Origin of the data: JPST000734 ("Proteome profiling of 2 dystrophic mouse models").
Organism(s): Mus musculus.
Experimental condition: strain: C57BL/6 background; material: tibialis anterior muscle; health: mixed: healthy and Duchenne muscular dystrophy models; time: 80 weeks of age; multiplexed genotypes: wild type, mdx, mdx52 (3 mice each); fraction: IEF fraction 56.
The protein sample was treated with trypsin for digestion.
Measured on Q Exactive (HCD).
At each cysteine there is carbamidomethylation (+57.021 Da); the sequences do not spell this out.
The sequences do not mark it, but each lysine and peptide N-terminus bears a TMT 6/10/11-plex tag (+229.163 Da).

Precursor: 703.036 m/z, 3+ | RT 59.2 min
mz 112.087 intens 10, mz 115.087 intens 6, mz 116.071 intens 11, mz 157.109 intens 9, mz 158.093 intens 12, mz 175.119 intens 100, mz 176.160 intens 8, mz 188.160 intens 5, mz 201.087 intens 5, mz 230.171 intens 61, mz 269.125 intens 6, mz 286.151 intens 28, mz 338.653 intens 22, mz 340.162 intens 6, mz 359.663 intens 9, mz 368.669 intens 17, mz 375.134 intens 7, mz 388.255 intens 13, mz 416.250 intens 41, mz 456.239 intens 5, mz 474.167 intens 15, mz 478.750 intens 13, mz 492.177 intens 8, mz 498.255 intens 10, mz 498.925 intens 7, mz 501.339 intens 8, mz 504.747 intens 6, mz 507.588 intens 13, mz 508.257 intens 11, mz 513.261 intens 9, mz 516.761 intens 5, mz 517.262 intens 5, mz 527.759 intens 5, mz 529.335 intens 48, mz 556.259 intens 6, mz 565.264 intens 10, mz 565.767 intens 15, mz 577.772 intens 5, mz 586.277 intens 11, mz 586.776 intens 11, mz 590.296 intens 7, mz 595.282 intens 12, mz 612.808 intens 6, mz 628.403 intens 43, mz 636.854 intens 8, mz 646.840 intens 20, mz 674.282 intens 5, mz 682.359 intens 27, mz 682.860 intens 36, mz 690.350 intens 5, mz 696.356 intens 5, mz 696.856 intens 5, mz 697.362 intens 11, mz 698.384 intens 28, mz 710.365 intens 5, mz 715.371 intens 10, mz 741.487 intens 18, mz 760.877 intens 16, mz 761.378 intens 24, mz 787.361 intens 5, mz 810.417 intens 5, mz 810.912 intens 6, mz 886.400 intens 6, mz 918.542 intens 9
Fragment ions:
175.119 → y1 +R
416.250 → b1 +W
529.335 → b2 +L
628.403 → b3 +V
741.487 → b4 +L
157.109 → y1-H2O
158.093 → y1-NH3
286.151 → y2-H2O
368.669 → y6-H2O^2+
595.282 → y11-NH3^2+
388.255 → a1
501.339 → a2
697.362 → precursor-NH3^3+
269.125 → int. NPG
112.087 → imm R-NH3
230.171 → whole tag
Peptide: WLVLCNPGLAEVIAER and a calcium ion in place of two protons (+37.947 Da), position not fixed by the fragments
Chance of being right: 40%
Observed mass: 2106.086 Da